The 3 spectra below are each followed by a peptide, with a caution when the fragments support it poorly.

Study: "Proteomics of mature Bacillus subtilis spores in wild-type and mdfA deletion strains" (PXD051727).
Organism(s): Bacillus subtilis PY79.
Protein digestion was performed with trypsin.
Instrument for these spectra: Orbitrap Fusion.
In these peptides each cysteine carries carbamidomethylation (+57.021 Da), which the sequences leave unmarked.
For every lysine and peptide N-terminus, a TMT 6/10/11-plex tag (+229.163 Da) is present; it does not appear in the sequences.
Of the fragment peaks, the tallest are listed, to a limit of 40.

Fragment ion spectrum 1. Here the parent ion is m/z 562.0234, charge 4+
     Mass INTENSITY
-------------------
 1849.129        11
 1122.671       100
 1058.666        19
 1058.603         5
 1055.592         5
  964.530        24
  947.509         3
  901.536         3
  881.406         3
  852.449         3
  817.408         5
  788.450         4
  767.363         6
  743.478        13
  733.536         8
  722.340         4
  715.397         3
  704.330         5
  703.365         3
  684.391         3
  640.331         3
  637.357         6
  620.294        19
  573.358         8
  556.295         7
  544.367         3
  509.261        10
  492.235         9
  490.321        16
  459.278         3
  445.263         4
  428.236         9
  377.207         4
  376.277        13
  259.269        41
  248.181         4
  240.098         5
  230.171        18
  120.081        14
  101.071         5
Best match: M(ox)DQFNQQQQSQM(ox)NK (0.99)
Fragment assignments:
* 101.071 = imm Q
* 120.081 = imm F
* 230.171 = intact tag
* 376.277 = y(1)
* 377.207 = b(1)
* 428.236 = b(2)-64
* 490.321 = y(2)
* 492.235 = b(2)
* 556.295 = b(3)-64
* 573.358 = y(3)-64
* 620.294 = b(3)
* 637.357 = y(3)
* 703.365 = b(4)-64
* 767.363 = b(4)
* 788.450 = y(5)-64
* 817.408 = b(5)-64
* 852.449 = y(5)
* 881.406 = b(5)

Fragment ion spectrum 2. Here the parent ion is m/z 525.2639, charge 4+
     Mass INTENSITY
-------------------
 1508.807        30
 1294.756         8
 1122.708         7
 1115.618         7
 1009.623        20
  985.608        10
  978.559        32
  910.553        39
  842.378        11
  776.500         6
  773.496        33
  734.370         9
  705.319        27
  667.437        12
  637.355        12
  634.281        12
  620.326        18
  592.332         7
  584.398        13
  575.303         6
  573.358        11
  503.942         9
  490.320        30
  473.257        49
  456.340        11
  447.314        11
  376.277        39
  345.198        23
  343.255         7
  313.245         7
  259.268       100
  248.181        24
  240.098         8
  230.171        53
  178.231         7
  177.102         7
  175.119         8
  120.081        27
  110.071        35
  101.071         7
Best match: DQFNQQQQSQM(ox)NK (0.99)
Fragment assignments:
* 101.071 = imm Q
* 120.081 = imm F
* 230.171 = intact tag
* 345.198 = b(1)
* 376.277 = y(1)
* 473.257 = b(2)
* 490.320 = y(2)
* 573.358 = y(3)-64
* 592.332 = a(3)
* 620.326 = b(3)
* 637.355 = y(3)
* 734.370 = b(4)

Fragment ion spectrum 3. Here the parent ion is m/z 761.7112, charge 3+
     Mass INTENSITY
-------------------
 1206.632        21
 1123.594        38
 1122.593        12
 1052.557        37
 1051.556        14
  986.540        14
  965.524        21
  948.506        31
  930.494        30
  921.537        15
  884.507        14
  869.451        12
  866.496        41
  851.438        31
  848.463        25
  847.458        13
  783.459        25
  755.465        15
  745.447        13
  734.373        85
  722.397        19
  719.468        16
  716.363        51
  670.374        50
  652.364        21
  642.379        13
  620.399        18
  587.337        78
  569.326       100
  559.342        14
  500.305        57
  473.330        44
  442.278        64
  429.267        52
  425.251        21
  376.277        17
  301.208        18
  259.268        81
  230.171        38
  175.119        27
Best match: AQASM(ox)LTMASLEM(ox)TNPAVR (0.65); alternatively AQASM(ox)LTM(ox)ASLEMTNPAVR (0.20)
The site of the modification is ambiguous.
Fragment assignments (first sequence):
* 175.119 = y(1)
* 230.171 = intact tag
* 301.208 = b(1)
* 425.251 = y(4)-17
* 429.267 = b(2)
* 442.278 = y(4)
* 500.305 = b(3)
* 559.342 = a(4)
* 569.326 = b(4)-18
* 587.337 = b(4)
* 670.374 = b(5)-64
* 716.363 = b(5)-18
* 734.373 = b(5)
* 783.459 = b(6)-64
* 847.458 = b(6)
* 869.451 = y(8)-64
* 884.507 = b(7)-64
* 930.494 = b(7)-18
* 948.506 = b(7)